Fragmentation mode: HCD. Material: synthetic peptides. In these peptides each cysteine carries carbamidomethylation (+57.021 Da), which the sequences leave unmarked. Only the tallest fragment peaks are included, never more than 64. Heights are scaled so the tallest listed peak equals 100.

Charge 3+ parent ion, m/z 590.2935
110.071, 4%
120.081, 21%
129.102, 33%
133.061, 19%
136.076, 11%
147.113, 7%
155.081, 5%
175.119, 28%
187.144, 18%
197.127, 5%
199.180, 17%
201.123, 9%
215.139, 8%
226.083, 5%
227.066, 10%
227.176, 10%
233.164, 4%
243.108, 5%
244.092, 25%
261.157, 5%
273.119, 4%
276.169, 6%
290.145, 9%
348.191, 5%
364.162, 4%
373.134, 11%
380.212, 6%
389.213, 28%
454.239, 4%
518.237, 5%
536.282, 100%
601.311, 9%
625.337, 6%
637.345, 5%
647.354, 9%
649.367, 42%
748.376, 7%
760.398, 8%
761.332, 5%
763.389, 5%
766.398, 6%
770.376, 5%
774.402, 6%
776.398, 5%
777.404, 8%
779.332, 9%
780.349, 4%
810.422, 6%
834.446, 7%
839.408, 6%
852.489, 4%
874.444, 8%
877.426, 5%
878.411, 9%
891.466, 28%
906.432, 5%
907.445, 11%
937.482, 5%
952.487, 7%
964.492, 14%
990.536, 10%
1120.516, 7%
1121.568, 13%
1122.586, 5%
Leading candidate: DQEFKMVGGQIFVDR, 99%
Mods: none; Monoisotopic mass: 1767.8614 Da; Intensity explained: 59%
Assigned peaks: imm F (120.081), y_1 (175.119), b_2-H2O (226.083), b_2-NH3 (227.066), internal-IF-CO (233.164), internal-GGQ (243.108), b_2 (244.092), internal-IF (261.157), y_2-NH3 (273.119), internal-FK (276.169), y_2 (290.145), b_3 (373.134), y_6-H2O++ (380.212), y_3 (389.213), y_4 (536.282), y_11++ (625.337), y_5 (649.367), y_6-NH3 (760.398), b_6-H2O (761.332), y_13++ (763.389), b_6 (779.332), y_7 (834.446), y_8-NH3 (874.444), b_7 (878.411), y_8 (891.466), y_9 (990.536), b_10 (1120.516), y_10 (1121.568)